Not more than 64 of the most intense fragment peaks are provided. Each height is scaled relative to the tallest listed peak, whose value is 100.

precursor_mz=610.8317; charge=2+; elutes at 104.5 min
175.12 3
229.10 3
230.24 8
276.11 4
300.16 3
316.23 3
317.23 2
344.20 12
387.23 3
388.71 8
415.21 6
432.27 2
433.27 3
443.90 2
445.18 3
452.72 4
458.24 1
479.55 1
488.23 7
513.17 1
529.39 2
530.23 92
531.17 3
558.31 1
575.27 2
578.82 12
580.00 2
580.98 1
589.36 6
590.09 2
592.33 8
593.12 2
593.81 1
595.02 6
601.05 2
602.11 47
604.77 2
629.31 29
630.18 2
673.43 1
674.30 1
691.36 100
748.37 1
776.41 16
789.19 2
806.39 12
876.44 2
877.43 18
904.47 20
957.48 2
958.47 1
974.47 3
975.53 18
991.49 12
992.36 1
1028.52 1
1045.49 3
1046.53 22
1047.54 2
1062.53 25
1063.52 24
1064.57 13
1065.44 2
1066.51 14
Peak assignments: 175.12 is y1; 445.18 is y4; 592.33 is y5; 691.36 is y6; 806.39 is y7; 877.43 is y8; 344.20 is b1; 415.21 is b2; 530.23 is b3; 629.31 is b4; 776.41 is b5; 904.47 is b6; 975.53 is b7; 1046.53 is b8; 229.10 is y2-NH3; 300.16 is y3-NH3; 575.27 is y5-NH3; 316.23 is a1; 387.23 is a2; 876.44 is a6; 602.11 is parent-H2O 2+; 531.17 is b3 M+1; 630.18 is b4 M+1; 1047.54 is b8 M+1
Possible sequences:
1. (tmt)-NADVFQAAR - near certain
Modified residues: a TMT 6/10/11-plex tag on the N-terminus
Elemental formula: C50[13C]4H86N15[15N]O16
Calculated mass: 1219.6512 Da
Mass error: -1.9 ppm
Backbone bonds with an ion: 8 of 8
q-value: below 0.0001
Protein: L-gulonolactone oxidase (Gulo, P10867)
Position in protein: 160-168
Protein's organism: Rattus norvegicus

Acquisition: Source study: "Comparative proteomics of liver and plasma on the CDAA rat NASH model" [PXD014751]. Material from Rattus norvegicus was analysed. Liver homogenised, or plasma depleted of six abundant proteins; SDS denaturation, TCEP/iodoacetamide, acetone precipitation, trypsin/LysC digest, TMT labelling, high-pH reversed-phase fractionation into 8 fractions; nanoLC C18 75 cm, Orbitrap Fusion Lumos SPS-MS3. Sample conditions: strain: Han Wistar (RjHan:WI); time: 12 weeks on diet; diet: CDAA and CSAA animals mixed in one TMT plex. Digest: trypsin. How were the spectra acquired? On Orbitrap Fusion Lumos, using CID. Fragments were measured at unit resolution, so match them within 0.5 m/z.